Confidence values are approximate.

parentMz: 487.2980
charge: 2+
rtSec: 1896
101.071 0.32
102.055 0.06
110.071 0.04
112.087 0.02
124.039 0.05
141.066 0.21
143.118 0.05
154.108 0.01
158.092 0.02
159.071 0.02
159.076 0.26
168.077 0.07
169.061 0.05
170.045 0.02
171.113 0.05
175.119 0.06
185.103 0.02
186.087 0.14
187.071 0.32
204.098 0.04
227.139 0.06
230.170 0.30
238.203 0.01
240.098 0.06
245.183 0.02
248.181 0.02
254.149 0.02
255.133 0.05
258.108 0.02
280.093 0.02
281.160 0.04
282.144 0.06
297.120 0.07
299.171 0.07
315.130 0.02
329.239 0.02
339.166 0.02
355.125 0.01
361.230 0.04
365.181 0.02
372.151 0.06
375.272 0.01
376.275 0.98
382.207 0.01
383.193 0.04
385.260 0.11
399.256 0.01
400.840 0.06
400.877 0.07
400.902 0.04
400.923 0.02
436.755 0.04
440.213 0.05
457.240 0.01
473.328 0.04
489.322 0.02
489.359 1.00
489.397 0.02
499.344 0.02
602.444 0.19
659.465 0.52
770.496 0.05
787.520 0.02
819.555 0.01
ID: GEQGLLK[TMT6plex] - confident
Modified residues: a TMT 6/10/11-plex tag on K7; Precursor error: +0.8 ppm; Explained intensity: 75%; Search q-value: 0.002; Protein's organism: Rattus norvegicus
Peak assignments: imm(Q) 101.071, imm(E) 102.055, internal GL-CO 143.118, internal QG-CO 158.092, a_2 159.076, b_2-H2O 169.061, internal GL 171.113, internal QG 186.087, b_2 187.071, cleaved tag 230.170, internal EQ-H2O 240.098, internal EQ 258.108, b_3-H2O 297.120, internal QGL 299.171, b_3 315.130, b_4-NH3 355.125, b_4 372.151, y_1 376.275, y_2 489.359, y_3 602.444, y_4 659.465, y_5-NH3 770.496, y_5 787.520

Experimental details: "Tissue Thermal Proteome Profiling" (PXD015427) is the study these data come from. Sample source (organism): Rattus norvegicus. enzyme=trypsin. How were the spectra acquired? On Q Exactive, using HCD.